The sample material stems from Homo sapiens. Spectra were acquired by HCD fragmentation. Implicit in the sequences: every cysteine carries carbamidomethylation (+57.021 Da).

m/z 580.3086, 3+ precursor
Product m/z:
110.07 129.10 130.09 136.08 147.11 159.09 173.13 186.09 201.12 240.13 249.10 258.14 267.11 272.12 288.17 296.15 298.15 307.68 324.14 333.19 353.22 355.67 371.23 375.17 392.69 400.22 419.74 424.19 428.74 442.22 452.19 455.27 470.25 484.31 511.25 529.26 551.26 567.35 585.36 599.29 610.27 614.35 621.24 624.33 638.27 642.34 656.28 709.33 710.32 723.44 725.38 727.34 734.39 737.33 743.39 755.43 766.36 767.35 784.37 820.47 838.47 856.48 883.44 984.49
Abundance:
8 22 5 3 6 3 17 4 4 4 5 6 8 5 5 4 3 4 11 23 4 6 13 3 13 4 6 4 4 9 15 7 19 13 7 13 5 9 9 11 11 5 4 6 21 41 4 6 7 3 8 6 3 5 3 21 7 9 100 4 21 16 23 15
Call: DGVKELLTVGQEHWK, very strong
Modified residues: none
Error: -0.6 ppm
Share of listed intensity explained: 81%
Cleavages seen: 11 of 14
Neutral mass: 1737.904 Da
Residues whose order the peaks leave open: D1-V3, G10-Q11
Annotated peaks: 147.11 -> y_1 | 333.19 -> y_2 | 470.25 -> y_3 | 599.29 -> y_4 | 784.37 -> y_6 | 392.69 -> y_6 2+ | 883.44 -> y_7 | 442.22 -> y_7 2+ | 984.49 -> y_8 | 734.39 -> y_12 2+ | 272.12 -> b_3 | 400.22 -> b_4 | 529.26 -> b_5 | 642.34 -> b_6 | 755.43 -> b_7 | 856.48 -> b_8 | 428.74 -> b_8 2+ | 129.10 -> y_1-H2O | 130.09 -> y_1-NH3 | 710.32 -> y_5-NH3 | 355.67 -> y_5-NH3 2+ | 766.36 -> y_6-H2O | 767.35 -> y_6-NH3 | 511.25 -> b_5-H2O | 624.33 -> b_6-H2O | 838.47 -> b_8-H2O | 419.74 -> b_8-H2O 2+ | 614.35 -> a_6 | 173.13 -> internal TV-CO | 186.09 -> internal GQ | 201.12 -> internal TV | 240.13 -> internal KE-H2O | 249.10 -> internal EH-H2O | 258.14 -> internal KE | 267.11 -> internal EH | 296.15 -> internal HW-CO | 324.14 -> internal HW | 353.22 -> internal KEL-H2O | 371.23 -> internal KEL | 452.19 -> internal GQEH | 484.31 -> internal KELL | 110.07 -> imm. H | 159.09 -> imm. W